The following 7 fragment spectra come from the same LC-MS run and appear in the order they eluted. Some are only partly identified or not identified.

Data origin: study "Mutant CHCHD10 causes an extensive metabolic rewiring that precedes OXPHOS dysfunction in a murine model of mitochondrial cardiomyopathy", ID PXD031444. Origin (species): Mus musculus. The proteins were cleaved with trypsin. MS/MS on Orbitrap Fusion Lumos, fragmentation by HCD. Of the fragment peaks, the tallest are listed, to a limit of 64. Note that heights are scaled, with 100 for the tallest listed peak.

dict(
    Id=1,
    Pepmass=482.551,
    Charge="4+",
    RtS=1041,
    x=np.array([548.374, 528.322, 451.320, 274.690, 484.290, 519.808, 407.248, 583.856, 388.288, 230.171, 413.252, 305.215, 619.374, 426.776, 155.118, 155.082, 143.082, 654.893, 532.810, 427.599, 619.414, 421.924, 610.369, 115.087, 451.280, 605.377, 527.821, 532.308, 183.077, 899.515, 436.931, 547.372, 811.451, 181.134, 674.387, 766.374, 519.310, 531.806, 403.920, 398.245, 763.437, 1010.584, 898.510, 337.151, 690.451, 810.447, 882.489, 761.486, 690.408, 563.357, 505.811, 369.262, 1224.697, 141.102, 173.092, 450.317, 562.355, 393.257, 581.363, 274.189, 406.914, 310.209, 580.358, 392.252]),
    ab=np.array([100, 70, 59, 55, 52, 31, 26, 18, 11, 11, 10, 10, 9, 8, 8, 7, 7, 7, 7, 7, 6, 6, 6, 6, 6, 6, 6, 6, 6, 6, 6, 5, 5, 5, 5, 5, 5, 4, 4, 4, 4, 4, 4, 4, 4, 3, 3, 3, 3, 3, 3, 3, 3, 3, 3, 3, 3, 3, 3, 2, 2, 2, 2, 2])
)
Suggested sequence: [TMTpro]-KDDAK[TMTpro]AAAPK[TMTpro]
Assignment confidence: 45%
Could also be: K[TMTpro]DDAK[TMTpro]AAAPK[TMTpro], probability 30%
Measured neutral mass: 1926.175 Da
Explained peaks, taking the likeliest candidate:
  451.32 y1+ +K[TMTpro]
  548.37 y2+ +P
  274.69 y2++
  619.41 y3+ +A
  310.21 y3++
  690.45 y4+ +A
  761.49 y5+ +A
  583.86 b5++
  619.37 b6++ +A
  413.25 b6+++
  654.89 b7++ +A
  436.93 b7+++
  690.41 b8++ +A
  610.37 b6-H2O++
  115.09 AA-CO internal
  143.08 AA internal
  305.22 cleaved tag

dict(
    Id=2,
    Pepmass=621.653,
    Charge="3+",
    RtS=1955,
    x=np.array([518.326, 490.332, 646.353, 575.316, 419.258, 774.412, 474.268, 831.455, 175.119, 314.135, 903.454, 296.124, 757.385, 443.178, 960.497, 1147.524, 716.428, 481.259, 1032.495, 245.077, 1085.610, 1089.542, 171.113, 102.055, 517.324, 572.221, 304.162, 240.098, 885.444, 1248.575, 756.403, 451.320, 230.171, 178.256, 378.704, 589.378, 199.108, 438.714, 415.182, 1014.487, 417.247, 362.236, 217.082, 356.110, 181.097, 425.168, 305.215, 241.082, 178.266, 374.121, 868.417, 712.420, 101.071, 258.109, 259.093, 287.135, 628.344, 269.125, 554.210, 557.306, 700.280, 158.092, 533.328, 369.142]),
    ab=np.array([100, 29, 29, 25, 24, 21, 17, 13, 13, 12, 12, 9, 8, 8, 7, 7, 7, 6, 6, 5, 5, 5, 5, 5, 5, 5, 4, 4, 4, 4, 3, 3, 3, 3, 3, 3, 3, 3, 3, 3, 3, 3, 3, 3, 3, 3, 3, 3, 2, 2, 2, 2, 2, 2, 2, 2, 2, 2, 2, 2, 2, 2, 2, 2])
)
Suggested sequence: [TMTpro]-GGVPTDEEQATGLER
Assignment confidence: 99%
Elemental formula: C71[13C]7H128N20[15N]2O30 | Calculated monoisotopic mass: 1861.9342 Da | Matched intensity: 89% | Cleavages seen: 14 of 14 | Measured neutral mass: 1861.937 Da
Explained peaks:
  175.12 y1+ +R
  304.16 y2+ +E
  417.25 y3+ +L
  474.27 y4+ +G
  575.32 y5+ +T
  646.35 y6+ +A
  774.41 y7+ +Q
  903.45 y8+ +E
  1032.50 y9+ +E
  1147.52 y10+ +D
  1248.58 y11+ +T
  362.24 b1+ +[TMTpro]-G
  419.26 b2+ +G
  518.33 b3+ +V
  716.43 b5+ +PT
  831.46 b6+ +D
  960.50 b7+ +E
  1089.54 b8+ +E
  158.09 y1-NH3+
  287.14 y2-NH3+
  557.31 y5-H2O+
  628.34 y6-H2O+
  756.40 y7-H2O+
  757.39 y7-NH3+
  378.70 y7-H2O++
  885.44 y8-H2O+
  1014.49 y9-H2O+
  490.33 a3+
  171.11 GL internal
  181.10 PT-H2O internal
  199.11 PT internal
  217.08 TD internal
  240.10 EQ-H2O internal
  241.08 EE-H2O internal
  245.08 DE internal
  258.11 EQ internal
  259.09 EE internal
  296.12 PTD-H2O internal
  314.14 PTD internal
  356.11 DEE-H2O internal
  374.12 DEE internal
  443.18 PTDE internal
  572.22 PTDEE internal
  700.28 PTDEEQ internal
  101.07 Imm-Q
  102.06 Imm-E
  305.22 cleaved tag

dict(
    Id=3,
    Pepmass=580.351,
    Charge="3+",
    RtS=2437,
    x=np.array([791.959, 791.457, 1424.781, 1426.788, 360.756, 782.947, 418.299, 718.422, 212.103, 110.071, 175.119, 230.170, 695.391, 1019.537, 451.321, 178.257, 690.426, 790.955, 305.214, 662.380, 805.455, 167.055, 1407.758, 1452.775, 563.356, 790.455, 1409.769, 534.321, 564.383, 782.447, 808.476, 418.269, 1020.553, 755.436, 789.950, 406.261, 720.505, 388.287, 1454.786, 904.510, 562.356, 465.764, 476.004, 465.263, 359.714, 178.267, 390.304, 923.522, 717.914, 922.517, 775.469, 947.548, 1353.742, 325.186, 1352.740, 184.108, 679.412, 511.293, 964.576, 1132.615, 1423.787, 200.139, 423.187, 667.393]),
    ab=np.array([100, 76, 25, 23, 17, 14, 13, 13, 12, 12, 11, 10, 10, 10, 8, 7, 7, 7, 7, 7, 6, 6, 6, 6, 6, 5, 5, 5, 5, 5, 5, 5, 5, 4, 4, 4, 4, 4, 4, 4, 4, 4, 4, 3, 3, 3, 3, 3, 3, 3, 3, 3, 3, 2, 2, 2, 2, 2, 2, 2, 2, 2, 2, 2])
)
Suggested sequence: [TMTpro]-TQQLEDLK[TMTpro]R
Assignment confidence: 90%
Elemental formula: C63[13C]14H133N17[15N]4O23 | Calculated monoisotopic mass: 1738.0234 Da | Matched intensity: 15% | Cleavages seen: 8 of 8 | Measured neutral mass: 1738.031 Da
Explained peaks:
  175.12 y1+ +R
  720.51 y3+ +LK[TMTpro]
  360.76 y3++
  418.27 y4++ +D
  964.58 y5+ +E
  667.39 y8++ +QQL
  406.26 b1+ +[TMTpro]-T
  534.32 b2+ +Q
  662.38 b3+ +Q
  775.47 b4+ +L
  904.51 b5+ +E
  1019.54 b6+ +D
  1132.62 b7+ +L
  947.55 y5-NH3+
  305.21 cleaved tag

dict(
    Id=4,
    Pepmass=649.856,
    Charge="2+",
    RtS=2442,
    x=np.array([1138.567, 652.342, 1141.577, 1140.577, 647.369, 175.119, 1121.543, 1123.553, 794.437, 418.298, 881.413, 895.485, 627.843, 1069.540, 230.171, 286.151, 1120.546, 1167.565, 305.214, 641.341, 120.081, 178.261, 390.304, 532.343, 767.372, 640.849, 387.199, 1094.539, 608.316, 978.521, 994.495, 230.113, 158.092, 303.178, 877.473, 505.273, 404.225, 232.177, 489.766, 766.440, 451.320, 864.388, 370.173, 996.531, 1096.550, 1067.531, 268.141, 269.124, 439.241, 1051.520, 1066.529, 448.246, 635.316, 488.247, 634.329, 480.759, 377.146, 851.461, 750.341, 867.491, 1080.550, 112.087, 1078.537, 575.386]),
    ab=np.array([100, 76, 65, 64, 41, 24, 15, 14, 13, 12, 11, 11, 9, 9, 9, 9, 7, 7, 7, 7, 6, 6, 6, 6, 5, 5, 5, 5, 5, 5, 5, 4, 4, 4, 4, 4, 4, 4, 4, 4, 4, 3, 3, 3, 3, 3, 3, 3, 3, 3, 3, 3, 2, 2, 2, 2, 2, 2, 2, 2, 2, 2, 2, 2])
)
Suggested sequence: [TMTpro]-LNDFTTQR
Assignment confidence: 99%
Elemental formula: C50[13C]7H92N14[15N]2O18 | Calculated monoisotopic mass: 1297.6951 Da | Matched intensity: 45% | Cleavages seen: 7 of 7 | Measured neutral mass: 1297.697 Da
Explained peaks:
  175.12 y1+ +R
  303.18 y2+ +Q
  404.23 y3+ +T
  505.27 y4+ +T
  652.34 y5+ +F
  767.37 y6+ +D
  881.41 y7+ +N
  418.30 b1+ +[TMTpro]-L
  532.34 b2+ +N
  647.37 b3+ +D
  794.44 b4+ +F
  895.49 b5+ +T
  996.53 b6+ +T
  158.09 y1-NH3+
  286.15 y2-NH3+
  387.20 y3-NH3+
  488.25 y4-NH3+
  634.33 y5-H2O+
  635.32 y5-NH3+
  750.34 y6-NH3+
  864.39 y7-NH3+
  877.47 b5-H2O+
  978.52 b6-H2O+
  390.30 a1+
  766.44 a4+
  867.49 a5+
  640.85 p-H2O++
  641.34 p-NH3++
  230.11 TQ internal
  377.15 NDF internal
  112.09 Imm-R-NH3
  120.08 Imm-F
  305.21 cleaved tag

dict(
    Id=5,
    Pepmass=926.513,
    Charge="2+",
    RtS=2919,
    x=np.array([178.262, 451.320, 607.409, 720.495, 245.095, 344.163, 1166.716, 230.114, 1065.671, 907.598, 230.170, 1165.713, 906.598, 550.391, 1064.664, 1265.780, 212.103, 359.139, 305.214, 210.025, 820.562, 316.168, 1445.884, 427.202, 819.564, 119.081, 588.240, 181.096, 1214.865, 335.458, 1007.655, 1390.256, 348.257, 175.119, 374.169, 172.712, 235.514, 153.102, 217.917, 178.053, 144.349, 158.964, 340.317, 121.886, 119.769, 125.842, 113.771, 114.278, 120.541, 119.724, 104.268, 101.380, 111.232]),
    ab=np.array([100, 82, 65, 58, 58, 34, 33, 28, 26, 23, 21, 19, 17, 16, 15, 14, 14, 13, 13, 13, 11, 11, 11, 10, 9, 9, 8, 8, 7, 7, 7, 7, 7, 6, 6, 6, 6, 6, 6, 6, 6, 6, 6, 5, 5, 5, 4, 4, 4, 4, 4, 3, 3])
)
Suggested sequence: TQNPM[Oxidation]VTGTSVLGVK[TMTpro]
Assignment confidence: 90%
Could also be: TQNP[Oxidation]MVTGTSVLGVK[TMTpro], probability 10%
Elemental formula: C73[13C]7H139N19[15N]2O26S | Calculated monoisotopic mass: 1851.0096 Da | Matched intensity: 52% | Cleavages seen: 11 of 14 | Measured neutral mass: 1851.011 Da
Explained peaks, taking the likeliest candidate:
  451.32 y1+ +K[TMTpro]
  550.39 y2+ +V
  607.41 y3+ +G
  720.50 y4+ +L
  819.56 y5+ +V
  906.60 y6+ +S
  1007.66 y7+ +T
  1064.66 y8+ +G
  1165.71 y9+ +T
  230.11 b2+ +TQ
  588.24 b5+ +NPM[Oxidation]
  212.10 b2-H2O+
  245.10 PM[Oxidation] internal
  344.16 PM[Oxidation]V internal
  359.14 NPM[Oxidation] internal
  305.21 cleaved tag

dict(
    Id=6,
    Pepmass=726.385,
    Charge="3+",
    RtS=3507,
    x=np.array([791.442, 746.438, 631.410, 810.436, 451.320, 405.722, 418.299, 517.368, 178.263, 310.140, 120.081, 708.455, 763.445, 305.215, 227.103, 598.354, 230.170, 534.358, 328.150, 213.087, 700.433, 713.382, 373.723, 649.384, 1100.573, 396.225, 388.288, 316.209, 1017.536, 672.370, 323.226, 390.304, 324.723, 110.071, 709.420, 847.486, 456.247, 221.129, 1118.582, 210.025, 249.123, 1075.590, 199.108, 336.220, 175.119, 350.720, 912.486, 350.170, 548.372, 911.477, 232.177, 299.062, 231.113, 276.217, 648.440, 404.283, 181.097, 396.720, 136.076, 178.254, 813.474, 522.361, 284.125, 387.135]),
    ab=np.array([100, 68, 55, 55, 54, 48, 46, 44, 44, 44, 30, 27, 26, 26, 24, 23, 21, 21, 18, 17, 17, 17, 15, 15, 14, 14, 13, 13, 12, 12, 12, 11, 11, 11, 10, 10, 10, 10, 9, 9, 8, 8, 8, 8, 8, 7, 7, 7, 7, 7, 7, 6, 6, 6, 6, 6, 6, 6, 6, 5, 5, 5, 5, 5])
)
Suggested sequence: [TMTpro]-LVNC[Carbamidomethyl]PETFTPDM[Oxidation]K[TMTpro] isolated at M+1
Assignment confidence: 99%
Elemental formula: C83[13C]14H156N18[15N]4O29S2 | Calculated monoisotopic mass: 2175.1201 Da | Matched intensity: 74% | Cleavages seen: 11 of 12 | Measured neutral mass: 2176.133 Da (M+1 peak)
Explained peaks:
  451.32 y1+ +K[TMTpro]
  598.35 y2+ +M[Oxidation]
  713.38 y3+ +D
  810.44 y4+ +P
  405.72 y4++
  911.48 y5+ +T
  456.25 y5++
  418.30 b1+ +[TMTpro]-L
  517.37 b2+ +V
  631.41 b3+ +N
  791.44 b4+ +C[Carbamidomethyl]
  1017.54 b6+ +PE
  1118.58 b7+ +T
  534.36 y2-CH4SO+
  649.38 y3-CH4SO+
  746.44 y4-CH4SO+
  373.72 y4-CH4SO++
  396.72 y4-H2O++
  847.49 y5-CH4SO+
  1100.57 b7-H2O+
  390.30 a1+
  763.45 a4+
  181.10 TP-H2O internal
  199.11 TP internal
  213.09 PD internal
  221.13 TF-CO internal
  227.10 PE internal
  231.11 TF-H2O internal
  249.12 TF internal
  310.14 PET-H2O internal
  328.15 PET internal
  350.17 TFT internal
  387.14 C[Carbamidomethyl]PE internal
  120.08 Imm-F
  305.22 cleaved tag
  912.49 y5+ iso1

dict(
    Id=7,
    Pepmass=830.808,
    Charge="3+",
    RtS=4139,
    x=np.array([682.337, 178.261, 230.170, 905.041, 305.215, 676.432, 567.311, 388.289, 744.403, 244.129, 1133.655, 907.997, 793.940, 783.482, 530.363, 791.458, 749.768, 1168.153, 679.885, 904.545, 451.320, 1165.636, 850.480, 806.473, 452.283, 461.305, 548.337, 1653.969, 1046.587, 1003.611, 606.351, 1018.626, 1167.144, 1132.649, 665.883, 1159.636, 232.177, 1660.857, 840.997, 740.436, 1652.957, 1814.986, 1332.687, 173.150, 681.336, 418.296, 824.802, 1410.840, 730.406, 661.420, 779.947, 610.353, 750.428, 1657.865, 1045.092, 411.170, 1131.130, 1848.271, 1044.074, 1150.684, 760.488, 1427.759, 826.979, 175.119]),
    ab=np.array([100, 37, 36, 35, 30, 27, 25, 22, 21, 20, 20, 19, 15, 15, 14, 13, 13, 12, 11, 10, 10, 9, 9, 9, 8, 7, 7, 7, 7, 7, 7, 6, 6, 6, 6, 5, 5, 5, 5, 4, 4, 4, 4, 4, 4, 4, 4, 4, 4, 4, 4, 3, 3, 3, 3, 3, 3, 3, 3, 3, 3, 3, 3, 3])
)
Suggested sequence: [TMTpro]-FDDPK[TMTpro]FEVIDK[TMTpro]PQ
Assignment confidence: 99%
Elemental formula: C97[13C]21H183N19[15N]6O32 | Calculated monoisotopic mass: 2489.3988 Da | Matched intensity: 58% | Cleavages seen: 10 of 12 | Measured neutral mass: 2489.402 Da
Explained peaks:
  244.13 y2+ +PQ
  676.43 y3+ +K[TMTpro]
  791.46 y4+ +D
  904.55 y5+ +I
  1003.61 y6+ +V
  1132.65 y7+ +E
  905.04 y10++ +PK[TMTpro]F
  452.28 b1+ +[TMTpro]-F
  567.31 b2+ +D
  682.34 b3+ +D
  606.35 b5++ +PK[TMTpro]
  679.89 b6++ +F
  744.40 b7++ +E
  793.94 b8++ +V
  850.48 b9++ +I
  1814.99 b10+ +D
  908.00 b10++
  824.80 p-H2O+++
  530.36 PK[TMTpro] internal
  548.34 DK[TMTpro] internal
  661.42 IDK[TMTpro] internal
  760.49 VIDK[TMTpro] internal
  806.47 PK[TMTpro]FE internal
  1018.63 PK[TMTpro]FEVI internal
  305.22 cleaved tag